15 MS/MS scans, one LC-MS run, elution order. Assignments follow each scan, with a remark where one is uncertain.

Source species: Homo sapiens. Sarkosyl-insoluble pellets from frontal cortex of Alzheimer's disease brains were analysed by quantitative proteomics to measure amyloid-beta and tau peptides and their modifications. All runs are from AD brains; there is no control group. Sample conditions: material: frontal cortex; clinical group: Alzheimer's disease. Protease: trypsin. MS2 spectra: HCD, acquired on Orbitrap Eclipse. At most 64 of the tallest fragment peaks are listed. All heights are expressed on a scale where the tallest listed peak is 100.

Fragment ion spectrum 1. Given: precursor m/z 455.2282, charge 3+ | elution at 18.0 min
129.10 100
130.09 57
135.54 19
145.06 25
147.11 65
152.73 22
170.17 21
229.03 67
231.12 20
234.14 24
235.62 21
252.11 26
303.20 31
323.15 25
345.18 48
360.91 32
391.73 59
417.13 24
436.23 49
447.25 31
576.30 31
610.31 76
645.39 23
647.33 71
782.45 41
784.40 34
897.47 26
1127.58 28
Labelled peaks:
y1: 147.11
y3: 303.20
y6: 576.30
y7: 647.33
y8: 784.40
y9: 897.47
y13^2: 610.31
y14^3: 436.23
b2: 145.06
y1-H2O: 129.10
y1-NH3: 130.09
internal GGH: 252.11
Match: GSGGHALHAGSEGVK
Confidence in the match: 99%
Runners-up: none
Modifications: none; Formula: C56H90N20O20; Calculated monoisotopic mass: 1362.6640 Da; Protein: Caskin-1 (CASKIN1, Q8WXD9); Location: 399-413

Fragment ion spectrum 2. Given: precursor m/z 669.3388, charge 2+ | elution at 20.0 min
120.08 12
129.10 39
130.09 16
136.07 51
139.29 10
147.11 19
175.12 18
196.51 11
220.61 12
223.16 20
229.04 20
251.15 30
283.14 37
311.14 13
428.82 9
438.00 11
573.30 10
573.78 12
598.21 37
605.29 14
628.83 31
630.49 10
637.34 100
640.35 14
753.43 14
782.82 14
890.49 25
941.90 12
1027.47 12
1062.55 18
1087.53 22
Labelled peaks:
y1: 175.12
y5: 640.35
y6: 753.43
y7: 890.49
y9: 1062.55
y10^2: 605.29
y10-CH4SO^2: 573.30
p-CH4SO^2: 637.34
Match: KM(ox)GDHLTNLHR
Confidence in the match: 99%
Runners-up: none
Modifications: oxidation on M2; Formula: C55H92N20O17S; Calculated monoisotopic mass: 1336.6670 Da; Protein: Ferritin light chain (FTL, P02792); Location: 144-154

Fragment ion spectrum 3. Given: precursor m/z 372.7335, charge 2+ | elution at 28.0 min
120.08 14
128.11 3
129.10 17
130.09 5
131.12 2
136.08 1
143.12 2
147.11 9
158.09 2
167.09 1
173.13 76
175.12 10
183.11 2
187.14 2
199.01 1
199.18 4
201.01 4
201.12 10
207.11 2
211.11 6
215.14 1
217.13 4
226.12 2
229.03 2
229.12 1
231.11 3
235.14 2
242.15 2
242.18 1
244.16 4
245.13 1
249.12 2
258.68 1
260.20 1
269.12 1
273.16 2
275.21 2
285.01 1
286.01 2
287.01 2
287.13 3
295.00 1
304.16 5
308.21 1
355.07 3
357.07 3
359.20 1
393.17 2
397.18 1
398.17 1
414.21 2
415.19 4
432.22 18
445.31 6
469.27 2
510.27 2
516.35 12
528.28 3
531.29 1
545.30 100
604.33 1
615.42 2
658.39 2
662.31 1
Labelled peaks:
y1: 147.11
y2: 275.21
y4: 445.31
y5: 516.35
y5^2: 258.68
y6: 615.42
y6^2: 308.21
b2: 229.12
y1-H2O: 129.10
y1-NH3: 130.09
b2-H2O: 211.11
a2: 201.12
Match: (ac)-SVAGLKK
Confidence in the match: 90%
Runners-up: none
Modifications: acetylation on the N-terminus; Formula: C33H61N9O10; Calculated monoisotopic mass: 743.4541 Da

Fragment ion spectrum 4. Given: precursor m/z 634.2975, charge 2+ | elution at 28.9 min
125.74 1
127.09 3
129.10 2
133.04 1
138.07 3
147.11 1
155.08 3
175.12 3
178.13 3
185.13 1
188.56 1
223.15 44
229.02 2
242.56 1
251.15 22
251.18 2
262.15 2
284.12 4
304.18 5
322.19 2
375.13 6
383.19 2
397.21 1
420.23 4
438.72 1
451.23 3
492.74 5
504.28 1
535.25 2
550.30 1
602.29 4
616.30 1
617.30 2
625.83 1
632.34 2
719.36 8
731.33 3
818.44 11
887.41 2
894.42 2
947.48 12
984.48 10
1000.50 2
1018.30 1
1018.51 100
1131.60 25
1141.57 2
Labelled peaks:
y1: 175.12
y2: 262.15
y5: 602.29
y6: 731.33
y8: 887.41
y9: 984.48
y9^2: 492.74
b2: 155.08
b3: 284.12
a2: 127.09
Match: GPEPGVEPQDSR
Confidence in the match: 90%
Runners-up: none
Modifications: none; Formula: C52H82N16O21; Calculated monoisotopic mass: 1266.5840 Da; Protein: Centrosomal protein of 170 kDa protein B (CEP170B, Q9Y4F5); Location: 758-769
Apparently also in the isolation window: HIAEVSQEVTR (2+, m/z 634.83): b2 251.15, b3 322.19, b4 451.23, y4 504.28, y5 632.34, y6 719.36, y7 818.44, y8 947.48, y9 1018.51, y10 1131.60

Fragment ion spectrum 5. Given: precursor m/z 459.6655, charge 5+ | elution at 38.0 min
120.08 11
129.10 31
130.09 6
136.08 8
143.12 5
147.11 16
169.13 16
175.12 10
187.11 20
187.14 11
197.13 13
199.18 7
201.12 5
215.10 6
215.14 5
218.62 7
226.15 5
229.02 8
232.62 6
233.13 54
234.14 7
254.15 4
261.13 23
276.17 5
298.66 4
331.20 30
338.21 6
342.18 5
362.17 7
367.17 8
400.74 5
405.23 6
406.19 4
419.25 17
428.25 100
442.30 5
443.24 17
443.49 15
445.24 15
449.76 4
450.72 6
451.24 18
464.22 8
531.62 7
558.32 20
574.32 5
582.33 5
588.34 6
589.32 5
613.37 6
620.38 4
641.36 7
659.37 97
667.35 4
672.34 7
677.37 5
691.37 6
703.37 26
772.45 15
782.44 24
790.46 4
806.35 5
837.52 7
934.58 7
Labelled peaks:
y1: 147.11
y8: 837.52
y12^2: 613.37
b4: 367.17
b5: 464.22
b5^2: 232.62
y1-H2O: 129.10
y1-NH3: 130.09
Match: AHGTPPPVSPKPPPPPTAPKPVK
Confidence in the match: 90%
Runners-up: none
Modifications: none; Formula: C108H172N28O27; Calculated monoisotopic mass: 2293.2947 Da; Protein: Caskin-1 (CASKIN1, Q8WXD9); Location: 1263-1285
Apparently also in the isolation window: M(ox)LTINPSK (2+, m/z 460.25): y2 234.14, b2 261.13, y3 331.20, b3 362.17, y5 558.32, y6 659.37, y7 772.45

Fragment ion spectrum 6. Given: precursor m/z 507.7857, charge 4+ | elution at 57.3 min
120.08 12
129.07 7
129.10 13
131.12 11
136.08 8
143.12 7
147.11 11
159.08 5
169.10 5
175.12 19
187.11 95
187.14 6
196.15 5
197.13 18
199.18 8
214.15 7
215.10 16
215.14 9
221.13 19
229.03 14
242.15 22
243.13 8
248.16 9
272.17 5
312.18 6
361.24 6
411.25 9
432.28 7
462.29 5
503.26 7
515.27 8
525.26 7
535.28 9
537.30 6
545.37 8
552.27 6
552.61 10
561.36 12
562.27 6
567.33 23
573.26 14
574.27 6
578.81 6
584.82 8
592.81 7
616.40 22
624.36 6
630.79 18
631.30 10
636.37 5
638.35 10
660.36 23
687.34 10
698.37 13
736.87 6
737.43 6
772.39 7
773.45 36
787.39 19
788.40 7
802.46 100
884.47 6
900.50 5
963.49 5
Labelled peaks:
y1: 147.11
y2: 248.16
y3: 361.24
y4: 462.29
y5: 561.36
b10^2: 535.28
b11^2: 584.82
y1-H2O: 129.10
y5-H2O^2: 272.17
Match: KAESPVKEEAVAEVVTITK
Confidence in the match: 90%
Runners-up: none
Modifications: none; Formula: C89H154N22O31; Calculated monoisotopic mass: 2027.1150 Da; Protein: Neurofilament medium polypeptide (NEFM, P07197); Location: 733-751

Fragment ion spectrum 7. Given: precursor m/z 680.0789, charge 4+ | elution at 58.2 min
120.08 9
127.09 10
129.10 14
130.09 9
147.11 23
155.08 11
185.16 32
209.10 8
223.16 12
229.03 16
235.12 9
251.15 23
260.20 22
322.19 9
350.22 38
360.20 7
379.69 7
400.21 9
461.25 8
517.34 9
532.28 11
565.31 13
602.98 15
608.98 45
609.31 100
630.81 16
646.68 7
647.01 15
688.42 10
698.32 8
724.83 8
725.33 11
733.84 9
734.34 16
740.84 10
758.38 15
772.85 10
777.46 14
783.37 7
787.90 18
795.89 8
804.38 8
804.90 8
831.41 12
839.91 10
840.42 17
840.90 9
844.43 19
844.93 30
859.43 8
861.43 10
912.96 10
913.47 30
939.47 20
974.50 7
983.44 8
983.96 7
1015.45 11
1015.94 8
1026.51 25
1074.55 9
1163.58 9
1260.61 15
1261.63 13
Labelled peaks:
y4: 360.20
y5: 461.25
y6: 532.28
y8: 758.38
y8^2: 379.69
y9: 859.43
y15^2: 772.85
y20^2: 1015.45
b2: 155.08
b7: 688.42
b11: 1074.55
y15-CH4SO^2: 740.84
b16-H2O^2: 787.90
a2: 127.09
Match: GPVLAHLPSSDVM(ox)ASNHETPEATGAGR
Confidence in the match: 90%
Runners-up: none
Modifications: oxidation on M13; Formula: C113H181N35O41S; Calculated monoisotopic mass: 2716.2875 Da; Protein: Centrosomal protein of 170 kDa protein B (CEP170B, Q9Y4F5); Location: 1049-1075
Apparently also in the isolation window: VIHLSNLPHSGYSDSAVLK (3+, m/z 679.69): y1 147.11, y2 260.20, b3 350.22, y5 517.34, b7 777.46, y10 1026.51

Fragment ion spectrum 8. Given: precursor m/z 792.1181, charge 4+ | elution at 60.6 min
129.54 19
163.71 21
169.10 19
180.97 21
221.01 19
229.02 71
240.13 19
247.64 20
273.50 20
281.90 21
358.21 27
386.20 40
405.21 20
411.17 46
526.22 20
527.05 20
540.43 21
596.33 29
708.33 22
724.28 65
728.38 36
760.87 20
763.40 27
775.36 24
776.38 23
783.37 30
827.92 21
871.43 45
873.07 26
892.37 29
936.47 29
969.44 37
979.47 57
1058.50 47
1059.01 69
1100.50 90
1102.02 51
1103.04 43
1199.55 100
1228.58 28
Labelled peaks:
y3: 405.21
y6: 776.38
y10: 1228.58
y13^2: 763.40
y14^2: 827.92
y15^2: 871.43
y17^2: 979.47
y19^2: 1058.50
y20^2: 1102.02
b7: 724.28
b8^2: 411.17
b9: 892.37
b20^2: 969.44
internal APA: 240.13
y19^2 M+1: 1059.01
Match: DTHSPDAPAASGTSESEALISHLDKQDTER
Confidence in the match: 90%
Runners-up: none
Modifications: none; Formula: C129H205N39O54; Calculated monoisotopic mass: 3164.4494 Da; Protein: Protein prune homolog 2 (PRUNE2, Q8WUY3); Location: 1261-1290

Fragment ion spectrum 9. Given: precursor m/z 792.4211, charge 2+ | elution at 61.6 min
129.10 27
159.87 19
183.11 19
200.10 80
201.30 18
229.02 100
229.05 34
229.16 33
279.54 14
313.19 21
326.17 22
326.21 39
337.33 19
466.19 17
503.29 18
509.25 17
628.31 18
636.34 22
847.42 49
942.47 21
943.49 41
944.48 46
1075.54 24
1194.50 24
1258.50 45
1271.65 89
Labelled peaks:
y5: 503.29
y9: 847.42
y11: 1075.54
y13: 1271.65
y13^2: 636.34
b2: 200.10
b3: 313.19
Match: AQIPVEVSEGAAVGTR
Confidence in the match: 90%
Runners-up: none
Modifications: none; Formula: C67H114N20O24; Calculated monoisotopic mass: 1582.8315 Da; Protein: Protocadherin-8 (PCDH8, O95206); Location: 138-153

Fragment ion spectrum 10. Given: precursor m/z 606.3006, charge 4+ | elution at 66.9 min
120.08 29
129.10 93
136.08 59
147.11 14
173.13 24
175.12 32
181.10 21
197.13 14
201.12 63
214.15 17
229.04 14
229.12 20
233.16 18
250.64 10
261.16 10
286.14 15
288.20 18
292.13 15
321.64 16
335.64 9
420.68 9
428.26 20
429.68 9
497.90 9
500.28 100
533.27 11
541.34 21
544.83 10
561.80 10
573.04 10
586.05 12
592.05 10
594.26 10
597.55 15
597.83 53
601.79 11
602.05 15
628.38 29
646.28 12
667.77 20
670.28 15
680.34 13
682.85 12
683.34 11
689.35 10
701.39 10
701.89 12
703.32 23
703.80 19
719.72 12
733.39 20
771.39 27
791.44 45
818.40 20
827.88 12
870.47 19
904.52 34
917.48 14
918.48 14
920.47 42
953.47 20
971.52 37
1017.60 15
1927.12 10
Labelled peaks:
y1: 175.12
y4: 500.28
y4^2: 250.64
y5: 628.38
y6: 791.44
y7: 904.52
y8: 1017.60
y9^2: 544.83
y12^2: 733.39
b6: 670.28
b6^2: 335.64
b8^2: 429.68
b12^2: 667.77
y12-CH4SO^2: 701.39
b8-H2O^2: 420.68
p-NH3^4: 602.05
imm. Y: 136.08
y12-CH4SO^2 M+1: 701.89
Match: DSKDSHTSVTM(ox)EALLYKPIDR
Confidence in the match: 98%
Runners-up: none
Modifications: oxidation on M11; Formula: C103H168N28O37S; Calculated monoisotopic mass: 2421.1846 Da; Protein: Active breakpoint cluster region-related protein (ABR, Q12979); Location: 222-242

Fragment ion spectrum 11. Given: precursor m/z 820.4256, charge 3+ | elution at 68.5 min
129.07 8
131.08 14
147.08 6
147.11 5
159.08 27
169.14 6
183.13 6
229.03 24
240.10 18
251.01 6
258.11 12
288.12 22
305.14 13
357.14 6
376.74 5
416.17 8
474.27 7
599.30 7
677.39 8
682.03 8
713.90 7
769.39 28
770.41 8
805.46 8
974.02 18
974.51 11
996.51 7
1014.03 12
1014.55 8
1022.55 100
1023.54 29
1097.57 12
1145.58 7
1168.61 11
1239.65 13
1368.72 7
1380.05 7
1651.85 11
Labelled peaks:
y1: 147.11
y5: 599.30
y7: 769.39
y9: 996.51
y10: 1097.57
y11: 1168.61
y12: 1239.65
y16: 1651.85
y19^2: 974.02
y20^2: 1022.55
b2: 159.08
b3: 288.12
b4: 416.17
y20-NH3^2: 1014.03
a2: 131.08
internal EQ-H2O: 240.10
internal EQ: 258.11
Match: SAEQPPVVGQVQAATNIGLNNSHK
Confidence in the match: 99%
Runners-up: none
Modifications: none; Formula: C104H171N33O36; Calculated monoisotopic mass: 2458.2564 Da; Protein: Rho GTPase-activating protein 32 (ARHGAP32, A7KAX9); Location: 1314-1337

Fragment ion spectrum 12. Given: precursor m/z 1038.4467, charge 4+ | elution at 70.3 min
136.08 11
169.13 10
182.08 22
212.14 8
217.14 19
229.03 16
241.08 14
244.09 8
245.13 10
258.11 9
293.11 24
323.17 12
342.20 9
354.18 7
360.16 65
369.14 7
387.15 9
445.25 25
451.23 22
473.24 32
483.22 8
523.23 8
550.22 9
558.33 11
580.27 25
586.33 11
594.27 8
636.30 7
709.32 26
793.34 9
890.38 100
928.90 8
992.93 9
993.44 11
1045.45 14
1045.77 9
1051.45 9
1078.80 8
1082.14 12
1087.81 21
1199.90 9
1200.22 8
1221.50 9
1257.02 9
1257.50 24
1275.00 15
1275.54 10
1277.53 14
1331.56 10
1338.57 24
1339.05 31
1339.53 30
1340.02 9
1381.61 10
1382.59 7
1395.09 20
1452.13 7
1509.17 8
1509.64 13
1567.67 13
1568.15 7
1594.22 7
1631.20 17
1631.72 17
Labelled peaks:
y1: 182.08
y6: 793.34
y7: 890.38
y10: 1275.54
b2: 245.13
b3: 360.16
b4: 473.24
b5: 586.33
b17^2: 992.93
b28^2: 1631.20
b28^3: 1087.81
y2-H2O: 293.11
y4-H2O: 550.22
a2: 217.14
a4: 445.25
a5: 558.33
internal QPP: 323.17
internal DIL: 342.20
internal QQP: 354.18
internal EEQ-H2O: 369.14
internal EEQ: 387.15
internal QQPP: 451.23
internal EQQP: 483.22
internal HEQQ: 523.23
internal PPQQE: 580.27
internal PPQQEE: 709.32
imm. Y: 136.08
Match: LMDILYASEEHEGHTEEPEAEEQAHEQQPPQQEEY
Confidence in the match: 90%
Runners-up: none
Modifications: none; Formula: C176H256N46O69S; Calculated monoisotopic mass: 4149.7658 Da; Protein: Microtubule-associated protein RP/EB family member 2 (MAPRE2, Q15555); Location: 293-327

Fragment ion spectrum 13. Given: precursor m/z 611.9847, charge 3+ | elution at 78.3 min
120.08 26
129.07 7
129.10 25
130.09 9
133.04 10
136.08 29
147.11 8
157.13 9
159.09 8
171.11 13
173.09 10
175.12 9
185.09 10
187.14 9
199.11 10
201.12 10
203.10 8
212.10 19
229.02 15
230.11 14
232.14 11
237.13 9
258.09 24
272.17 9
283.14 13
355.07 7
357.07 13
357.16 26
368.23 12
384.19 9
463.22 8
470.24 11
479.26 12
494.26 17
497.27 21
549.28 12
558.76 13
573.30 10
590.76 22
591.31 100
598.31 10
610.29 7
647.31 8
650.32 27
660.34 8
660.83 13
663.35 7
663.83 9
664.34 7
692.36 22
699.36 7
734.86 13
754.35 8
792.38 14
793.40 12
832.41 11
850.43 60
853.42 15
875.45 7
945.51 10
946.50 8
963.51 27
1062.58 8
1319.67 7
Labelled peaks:
y1: 147.11
y3^2: 199.11
y4: 494.26
y5: 591.31
y6: 692.36
y7: 793.40
y8: 850.43
y9: 963.51
y10: 1062.58
y12: 1319.67
y12^2: 660.34
b2: 129.07
b3: 230.11
y1-H2O: 129.10
y1-NH3: 130.09
y5-H2O: 573.30
y8-H2O: 832.41
y9-H2O: 945.51
y9-NH3: 946.50
b3-H2O: 212.10
b4-H2O: 283.14
b5-H2O: 384.19
b6-H2O: 497.27
b8-H2O: 754.35
b9-H2O: 853.42
internal LG: 171.11
internal AT: 173.09
internal PS: 185.09
internal TT: 203.10
internal PC(cam): 258.09
internal PC(cam)V: 357.16
internal LPC(cam)V: 470.24
imm. C(cam): 133.04
imm. Y: 136.08
Match: GATATLPC(cam)VLGTTPPSYK
Confidence in the match: 99%
Runners-up: none
Modifications: carbamidomethylation on C8; Formula: C81H132N20O26S; Calculated monoisotopic mass: 1832.9342 Da; Protein: Hyaluronan and proteoglycan link protein 2 (HAPLN2, Q9GZV7); Location: 50-67

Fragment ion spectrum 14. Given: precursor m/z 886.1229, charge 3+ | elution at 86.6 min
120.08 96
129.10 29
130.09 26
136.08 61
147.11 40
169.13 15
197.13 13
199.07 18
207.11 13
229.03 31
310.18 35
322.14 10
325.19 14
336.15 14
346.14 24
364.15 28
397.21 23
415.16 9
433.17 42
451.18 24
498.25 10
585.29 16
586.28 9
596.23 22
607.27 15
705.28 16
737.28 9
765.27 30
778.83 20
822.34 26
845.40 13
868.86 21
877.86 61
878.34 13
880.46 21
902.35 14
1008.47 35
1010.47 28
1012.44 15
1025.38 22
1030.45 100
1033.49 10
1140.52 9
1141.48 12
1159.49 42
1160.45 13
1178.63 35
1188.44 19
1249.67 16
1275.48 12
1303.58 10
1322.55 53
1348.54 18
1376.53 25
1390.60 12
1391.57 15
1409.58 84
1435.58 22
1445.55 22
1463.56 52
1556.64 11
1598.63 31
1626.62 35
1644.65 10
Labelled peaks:
y1: 147.11
y12: 1178.63
y13: 1249.67
y17^2: 880.46
y1-H2O: 129.10
y1-NH3: 130.09
Match: ATPVQVDGEPWVQAPGHMIISAAGPK
Confidence in the match: 60%
Runners-up: none

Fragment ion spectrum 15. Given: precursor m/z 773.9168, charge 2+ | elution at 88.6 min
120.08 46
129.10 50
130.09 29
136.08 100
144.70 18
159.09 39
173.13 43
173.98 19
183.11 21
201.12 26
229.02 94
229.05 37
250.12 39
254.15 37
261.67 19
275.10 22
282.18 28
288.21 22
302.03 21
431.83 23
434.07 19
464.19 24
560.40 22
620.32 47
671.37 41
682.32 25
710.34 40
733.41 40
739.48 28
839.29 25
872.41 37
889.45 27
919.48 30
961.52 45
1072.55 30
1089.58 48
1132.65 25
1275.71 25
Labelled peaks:
y6: 620.32
y7: 733.41
y9: 961.52
y10: 1089.58
b2: 201.12
y1-H2O: 129.10
y1-NH3: 130.09
y10-NH3: 1072.55
b2-H2O: 183.11
b3-H2O: 254.15
a2: 173.13
Match: LSASVQDILGSVTEK
Confidence in the match: 90%
Runners-up: none
Modifications: none; Formula: C66H115N17O25; Calculated monoisotopic mass: 1545.8250 Da; Protein: Rap guanine nucleotide exchange factor-like 1 (RAPGEFL1, Q9UHV5); Location: 334-348